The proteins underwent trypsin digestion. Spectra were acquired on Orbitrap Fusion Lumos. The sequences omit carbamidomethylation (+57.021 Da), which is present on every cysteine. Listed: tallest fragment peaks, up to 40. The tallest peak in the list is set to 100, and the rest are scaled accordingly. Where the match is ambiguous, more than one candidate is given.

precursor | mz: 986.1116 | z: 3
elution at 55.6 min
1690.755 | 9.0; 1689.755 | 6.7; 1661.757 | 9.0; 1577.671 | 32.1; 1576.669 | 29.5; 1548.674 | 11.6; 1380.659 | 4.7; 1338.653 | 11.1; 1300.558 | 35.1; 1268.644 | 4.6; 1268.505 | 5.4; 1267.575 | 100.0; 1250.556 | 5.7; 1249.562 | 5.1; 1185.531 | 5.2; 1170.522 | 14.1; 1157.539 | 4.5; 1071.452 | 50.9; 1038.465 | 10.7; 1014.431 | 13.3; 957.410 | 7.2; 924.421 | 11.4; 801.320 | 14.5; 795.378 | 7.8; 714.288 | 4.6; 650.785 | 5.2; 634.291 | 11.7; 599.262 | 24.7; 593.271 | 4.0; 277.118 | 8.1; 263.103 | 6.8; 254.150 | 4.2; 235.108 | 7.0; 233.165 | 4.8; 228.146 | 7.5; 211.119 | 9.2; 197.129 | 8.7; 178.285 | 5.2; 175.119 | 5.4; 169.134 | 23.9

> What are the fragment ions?
175.119 -> y1 +R; 599.262 -> y4 +CYT; 714.288 -> y5 +D; 801.320 -> y6 +S; 957.410 -> y8 +GV; 1014.431 -> y9 +G; 1071.452 -> y10 +G; 1170.522 -> y11 +V; 1267.575 -> y12 +P; 634.291 -> y12(2+); 1380.659 -> y13 +I; 228.146 -> b2 +AR; 795.378 -> b7; 924.421 -> b8 +E; 1038.465 -> b9 +N; 1185.531 -> b10 +F; 593.271 -> b10(2+); 1300.558 -> b11 +D; 650.785 -> b11(2+); 1576.669 -> b13 +FE; 1689.755 -> b14 +I; 1249.562 -> y12-18; 1250.556 -> y12-17; 211.119 -> b2-17; 1157.539 -> a10; 1548.674 -> a13; 1661.757 -> a14; 169.134 -> internal-PV-28; 197.129 -> internal-PV; 235.108 -> internal-FD-28; 254.150 -> internal-PVG; 263.103 -> internal-FD; 277.118 -> internal-FE; 1577.671 -> b13+i; 1690.755 -> b14+i

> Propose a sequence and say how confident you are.
ARPYSGYENFDFEIPVGGGVSDCYTR
Est. probability: 99%
Also possible: none in contention

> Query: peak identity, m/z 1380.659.
Assignment for m/z 1380.659: y13, i.e. the last 13 residues (IPVGGGVSDCYTR), charge 1+.